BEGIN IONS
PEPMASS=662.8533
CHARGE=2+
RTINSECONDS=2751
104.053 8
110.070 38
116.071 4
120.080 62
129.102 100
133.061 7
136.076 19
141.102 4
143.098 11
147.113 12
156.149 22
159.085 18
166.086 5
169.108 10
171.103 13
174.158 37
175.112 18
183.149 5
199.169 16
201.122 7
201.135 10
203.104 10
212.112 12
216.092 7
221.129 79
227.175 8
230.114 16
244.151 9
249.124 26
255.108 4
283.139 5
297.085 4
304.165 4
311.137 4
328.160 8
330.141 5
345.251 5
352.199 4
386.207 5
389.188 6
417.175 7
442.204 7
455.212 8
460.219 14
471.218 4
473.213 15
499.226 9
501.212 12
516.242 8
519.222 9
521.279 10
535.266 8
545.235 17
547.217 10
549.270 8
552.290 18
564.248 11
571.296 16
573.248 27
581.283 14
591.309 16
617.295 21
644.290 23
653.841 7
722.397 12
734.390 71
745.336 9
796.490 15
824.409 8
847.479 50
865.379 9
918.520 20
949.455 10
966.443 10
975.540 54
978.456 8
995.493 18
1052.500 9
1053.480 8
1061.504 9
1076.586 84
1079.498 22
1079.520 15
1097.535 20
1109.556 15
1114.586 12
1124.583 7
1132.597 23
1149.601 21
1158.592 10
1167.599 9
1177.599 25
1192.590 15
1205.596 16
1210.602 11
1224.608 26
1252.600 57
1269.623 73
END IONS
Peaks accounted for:
- y4, 521.28
- y6 +VN, 734.39
- y7 +I, 847.48
- y8 +A, 918.52
- y9 +G, 975.54
- y10 +T, 1076.59
- b2 +TF, 249.12
- b6, 591.31
- b4-18, 389.19
- b5-18, 460.22
- b11-18, 1132.60
- a2, 221.13
- precursor-18^2+, 653.84
- TGA internal, 230.11
- Imm-F, 120.08
Potential peptides:
1. TFTGAIVNAFQR - firm
Molecular formula: C60H93N17O17
Explained intensity: 31%
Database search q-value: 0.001
Residues whose order the peaks leave open: T1-F2, V7-N8, A9-R12

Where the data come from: The protease used was trypsin.